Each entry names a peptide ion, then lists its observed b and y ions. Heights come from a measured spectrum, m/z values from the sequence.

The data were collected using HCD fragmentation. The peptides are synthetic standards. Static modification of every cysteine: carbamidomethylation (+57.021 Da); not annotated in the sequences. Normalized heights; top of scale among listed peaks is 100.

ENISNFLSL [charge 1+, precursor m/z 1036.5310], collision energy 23
219.13	1	y2
244.09	4	b2
332.22	3	y3
357.18	9	b3
444.21	7	b4
479.29	5	y4
558.25	12	b5
593.33	12	y5
680.36	16	y6
705.32	92	b6
793.45	9	y7
818.40	100	b7
905.44	39	b8

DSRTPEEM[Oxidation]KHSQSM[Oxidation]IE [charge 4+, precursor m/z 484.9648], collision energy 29
148.06	100	y1
261.14	6	y2
359.17	4	b3
408.18	2	y3
408.18	2	b7++
460.22	15	b4
510.56	21	b13+++
526.90	10	y13+++
559.57	43	b14+++
686.31	8	b6
721.82	5	b12++
765.34	5	b13++
815.35	5	b7
838.85	31	b14++

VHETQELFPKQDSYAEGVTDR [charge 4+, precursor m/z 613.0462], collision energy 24
175.12	8	y1
237.13	5	b2
245.63	3	y4++
290.15	8	y2
338.67	7	y6++
362.67	2	b6++
366.18	2	b3
374.19	9	y7++
391.19	42	y3
419.21	8	b7++
467.22	3	b4
489.24	2	y13+++
490.26	18	y4
492.74	5	b8++
513.92	4	b13+++
538.26	4	y14+++
547.28	100	y5
591.95	5	b15+++
595.28	10	b5
676.33	48	y6
724.33	18	b6
726.86	12	b12++
733.35	12	y13++
747.36	24	y7
770.38	44	b13++
806.88	5	y14++
837.41	29	b7
851.91	34	b14++
887.43	14	b15++
951.95	3	b16++
980.46	11	b17++
984.48	36	b8

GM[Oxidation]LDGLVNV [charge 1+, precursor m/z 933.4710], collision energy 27
205.06	4	b2
232.13	3	y2
318.15	3	b3
331.20	2	y3
433.18	8	b4
444.28	1	y4
490.20	6	b5
501.30	5	y5
603.28	27	b6
616.33	100	y6
702.35	35	b7
729.41	50	y7

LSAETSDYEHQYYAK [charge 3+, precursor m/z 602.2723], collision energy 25
147.11	5	y1
201.12	35	b2
218.15	4	y2
272.16	2	b3
381.21	3	y3
401.20	4	b4
405.20	1	y6++
469.72	1	y7++
502.25	1	b5
544.28	3	y4
551.25	5	y8++
608.77	3	y9++
652.28	14	y10++
672.34	3	y5
702.81	40	y11++
704.31	1	b7
767.33	28	y12++
794.33	6	b13++
802.85	100	y13++
809.39	5	y6
829.85	1	b14++
846.36	82	y14++
938.44	2	y7
1101.50	2	y8
1216.53	1	y9
1303.56	1	y10
1404.61	1	y11

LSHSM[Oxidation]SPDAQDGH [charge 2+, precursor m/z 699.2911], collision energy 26
213.10	28	y2
338.18	28	b3
527.22	26	y5
599.23	100	y11++
642.75	46	y12++
659.28	26	b6
826.33	29	y8
871.36	27	b8
1060.40	40	y10
1242.51	22	b12